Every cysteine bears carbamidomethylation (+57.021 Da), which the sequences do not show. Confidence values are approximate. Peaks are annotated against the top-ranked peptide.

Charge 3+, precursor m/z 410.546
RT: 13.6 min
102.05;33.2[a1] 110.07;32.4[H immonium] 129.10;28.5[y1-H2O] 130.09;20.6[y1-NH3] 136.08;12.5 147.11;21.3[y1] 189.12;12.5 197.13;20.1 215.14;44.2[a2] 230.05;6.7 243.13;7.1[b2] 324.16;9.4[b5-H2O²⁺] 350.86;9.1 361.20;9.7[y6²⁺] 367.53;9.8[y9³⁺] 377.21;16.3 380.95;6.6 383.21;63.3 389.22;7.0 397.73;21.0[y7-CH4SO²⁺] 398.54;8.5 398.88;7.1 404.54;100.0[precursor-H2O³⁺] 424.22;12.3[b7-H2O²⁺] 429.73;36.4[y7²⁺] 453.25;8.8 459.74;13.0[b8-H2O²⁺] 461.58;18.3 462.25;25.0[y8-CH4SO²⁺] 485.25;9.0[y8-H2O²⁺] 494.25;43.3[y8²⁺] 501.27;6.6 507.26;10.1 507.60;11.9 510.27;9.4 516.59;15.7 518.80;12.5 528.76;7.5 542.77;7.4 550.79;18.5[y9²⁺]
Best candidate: ELEHRLSAM[Oxidation]K 99%
Modifications: oxidation on M9
Molecular formula: C51H88N16O17S
Theoretical neutral mass: 1228.6234 Da
Bond coverage: 5 of 9
Order not fixed by the main ion series: R5-M9

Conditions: organism=Homo sapiens. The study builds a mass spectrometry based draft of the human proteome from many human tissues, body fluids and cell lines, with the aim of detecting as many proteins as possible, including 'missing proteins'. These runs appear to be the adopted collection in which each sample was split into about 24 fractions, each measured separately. enzyme=trypsin. The technique used to fragment the peptides was HCD.